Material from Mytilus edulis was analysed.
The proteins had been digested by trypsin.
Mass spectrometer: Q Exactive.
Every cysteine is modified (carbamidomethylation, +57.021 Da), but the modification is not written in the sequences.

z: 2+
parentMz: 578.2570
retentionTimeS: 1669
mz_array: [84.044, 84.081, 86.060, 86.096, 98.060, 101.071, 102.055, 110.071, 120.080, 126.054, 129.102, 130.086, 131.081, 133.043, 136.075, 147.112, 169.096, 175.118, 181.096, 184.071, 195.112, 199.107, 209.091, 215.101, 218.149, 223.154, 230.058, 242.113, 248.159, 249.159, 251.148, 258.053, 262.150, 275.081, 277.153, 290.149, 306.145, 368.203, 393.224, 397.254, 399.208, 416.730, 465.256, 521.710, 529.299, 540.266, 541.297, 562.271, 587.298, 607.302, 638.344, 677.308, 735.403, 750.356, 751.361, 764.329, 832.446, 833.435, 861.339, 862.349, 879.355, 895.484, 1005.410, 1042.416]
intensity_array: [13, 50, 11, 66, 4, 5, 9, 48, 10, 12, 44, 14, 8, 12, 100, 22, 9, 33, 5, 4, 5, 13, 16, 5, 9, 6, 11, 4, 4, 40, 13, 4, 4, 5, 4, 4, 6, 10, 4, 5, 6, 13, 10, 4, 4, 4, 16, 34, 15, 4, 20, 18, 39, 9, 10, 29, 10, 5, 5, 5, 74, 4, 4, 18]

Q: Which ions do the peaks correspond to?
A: 86.096 immonium L/I, 110.071 immonium H, 136.075 immonium Y, 175.118 y1, 249.159 a2, 262.150 y2, 277.153 b2, 399.208 y3, 521.710 y8^2+, 562.271 y4, 764.329 y6, 861.339 y7-H2O, 879.355 y7, 1042.416 y8

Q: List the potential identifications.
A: LYDSDYHSR (prob. 0.99)

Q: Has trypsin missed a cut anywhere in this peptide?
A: Count: 0.

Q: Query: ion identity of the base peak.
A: At m/z 136.075 the ion is immonium Y, which denotes the immonium ion of tyrosine.

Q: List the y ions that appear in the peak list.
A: y1, y2, y3, y4, y6, y7 and y8.

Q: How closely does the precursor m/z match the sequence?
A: Theory gives m/z 578.2569; the error is then +0.2 ppm.